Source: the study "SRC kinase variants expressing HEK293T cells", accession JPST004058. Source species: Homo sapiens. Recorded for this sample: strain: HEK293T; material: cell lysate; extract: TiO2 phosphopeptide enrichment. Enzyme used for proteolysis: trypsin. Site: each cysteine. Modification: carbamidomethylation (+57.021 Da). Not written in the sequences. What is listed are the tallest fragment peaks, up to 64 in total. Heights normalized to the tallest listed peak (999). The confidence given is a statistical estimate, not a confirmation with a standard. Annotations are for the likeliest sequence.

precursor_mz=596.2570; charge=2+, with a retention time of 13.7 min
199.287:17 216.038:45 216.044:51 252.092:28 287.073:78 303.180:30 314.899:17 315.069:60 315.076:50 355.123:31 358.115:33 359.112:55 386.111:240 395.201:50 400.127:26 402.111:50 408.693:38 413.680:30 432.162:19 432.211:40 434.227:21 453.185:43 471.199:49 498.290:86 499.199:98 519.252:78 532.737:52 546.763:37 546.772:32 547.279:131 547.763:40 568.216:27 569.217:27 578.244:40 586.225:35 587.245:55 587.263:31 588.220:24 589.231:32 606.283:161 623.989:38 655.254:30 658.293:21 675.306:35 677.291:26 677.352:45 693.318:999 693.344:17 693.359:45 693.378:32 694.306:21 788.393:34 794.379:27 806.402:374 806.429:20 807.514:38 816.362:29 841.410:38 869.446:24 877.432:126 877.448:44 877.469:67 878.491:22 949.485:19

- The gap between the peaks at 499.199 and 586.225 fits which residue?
  Here the gap is 87.026, a match for serine (S) with its residue mass of 87.032.

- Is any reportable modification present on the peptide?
  Yes. Reportable: phosphorylation on Y1.

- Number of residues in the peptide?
  The peptide has 10 residues.

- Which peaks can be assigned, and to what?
  303.18 [y2 +QR], 519.25 [y4 +SE], 606.28 [y5 +S], 693.32 [y6 +S], 806.40 [y7 +I], 877.43 [y8 +A], 315.08 [b2 +Y[Phospho]A], 386.11 [b3 +A], 499.20 [b4 +I], 586.23 [b5 +S], 675.31 [y6-H2O], 788.39 [y7-H2O], 568.22 [b5-H2O], 655.25 [b6-H2O], 216.04 [a1], 358.12 [a3], 471.20 [a4], 587.25 [parent-H2O++]

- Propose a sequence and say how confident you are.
  Y[Phospho]AAISSSEQR (99%)